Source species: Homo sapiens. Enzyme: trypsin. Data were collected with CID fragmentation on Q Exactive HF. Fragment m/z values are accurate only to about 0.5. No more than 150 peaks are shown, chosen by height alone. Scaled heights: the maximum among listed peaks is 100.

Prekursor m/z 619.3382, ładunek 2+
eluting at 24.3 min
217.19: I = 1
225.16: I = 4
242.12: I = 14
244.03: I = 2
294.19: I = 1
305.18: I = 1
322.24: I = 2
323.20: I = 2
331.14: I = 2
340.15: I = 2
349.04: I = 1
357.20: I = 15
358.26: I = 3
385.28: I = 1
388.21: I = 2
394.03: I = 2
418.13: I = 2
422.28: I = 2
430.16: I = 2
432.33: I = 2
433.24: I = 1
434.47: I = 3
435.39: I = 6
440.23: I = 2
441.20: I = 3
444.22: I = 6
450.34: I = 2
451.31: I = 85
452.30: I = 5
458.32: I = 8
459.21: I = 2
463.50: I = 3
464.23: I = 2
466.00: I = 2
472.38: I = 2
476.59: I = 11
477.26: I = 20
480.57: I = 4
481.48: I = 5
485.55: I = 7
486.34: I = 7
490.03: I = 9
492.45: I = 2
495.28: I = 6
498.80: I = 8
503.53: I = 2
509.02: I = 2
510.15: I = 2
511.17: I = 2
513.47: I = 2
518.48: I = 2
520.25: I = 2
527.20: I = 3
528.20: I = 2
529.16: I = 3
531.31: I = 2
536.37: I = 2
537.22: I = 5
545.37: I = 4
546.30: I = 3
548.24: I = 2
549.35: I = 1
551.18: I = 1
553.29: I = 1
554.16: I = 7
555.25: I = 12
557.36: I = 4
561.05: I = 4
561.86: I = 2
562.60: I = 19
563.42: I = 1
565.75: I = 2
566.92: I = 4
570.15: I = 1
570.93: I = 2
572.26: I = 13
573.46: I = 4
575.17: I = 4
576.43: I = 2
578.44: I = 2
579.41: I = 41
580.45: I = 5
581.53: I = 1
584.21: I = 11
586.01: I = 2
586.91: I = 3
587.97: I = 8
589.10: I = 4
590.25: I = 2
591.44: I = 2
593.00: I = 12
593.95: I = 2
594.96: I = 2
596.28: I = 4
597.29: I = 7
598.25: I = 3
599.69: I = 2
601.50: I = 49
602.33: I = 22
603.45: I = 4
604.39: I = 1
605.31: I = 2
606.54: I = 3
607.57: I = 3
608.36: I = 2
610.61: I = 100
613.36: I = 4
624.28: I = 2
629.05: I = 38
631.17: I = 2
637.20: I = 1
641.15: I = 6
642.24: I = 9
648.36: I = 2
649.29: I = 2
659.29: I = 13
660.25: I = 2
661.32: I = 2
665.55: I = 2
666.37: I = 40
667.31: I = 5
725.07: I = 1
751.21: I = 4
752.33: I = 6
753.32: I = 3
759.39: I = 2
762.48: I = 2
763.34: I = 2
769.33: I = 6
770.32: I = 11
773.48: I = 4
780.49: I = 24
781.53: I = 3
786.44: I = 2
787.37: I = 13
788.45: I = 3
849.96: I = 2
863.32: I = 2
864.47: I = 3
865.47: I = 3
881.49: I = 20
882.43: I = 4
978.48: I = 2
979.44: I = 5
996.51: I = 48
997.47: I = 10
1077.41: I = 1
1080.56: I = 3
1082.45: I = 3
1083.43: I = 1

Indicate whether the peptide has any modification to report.
Yes. Present: a TMTpro tag on K8.

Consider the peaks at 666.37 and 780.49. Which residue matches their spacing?
Difference 114.12, in line with asparagine (N) (residue mass 114.04).

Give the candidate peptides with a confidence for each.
{"LQDTNSQK[TMTpro]": "99%"}

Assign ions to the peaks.
- b2-NH3, 225.16
- b2, 242.12
- b3, 357.20
- b3 isotope, 358.26
- b4-H2O, 440.23
- y1, 451.31
- y1 isotope, 452.30
- b4, 458.32
- b4 isotope, 459.21
- b5-NH3, 555.25
- b5, 572.26
- y2, 579.41
- y2 isotope, 580.45
- p-H2O^2+, 610.61
- b6-NH3, 642.24
- y3-H2O, 648.36
- b6, 659.29
- b6 isotope, 660.25
- y3, 666.37
- y3 isotope, 667.31
- b7-H2O, 769.33
- b7-NH3, 770.32
- y4, 780.49
- y4 isotope, 781.53
- b7, 787.37
- b7 isotope, 788.45
- y5-NH3, 864.47
- y5, 881.49
- y5 isotope, 882.43
- y6, 996.51
- y6 isotope, 997.47

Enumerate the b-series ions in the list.
b2, b3, b4, b5, b6 and b7.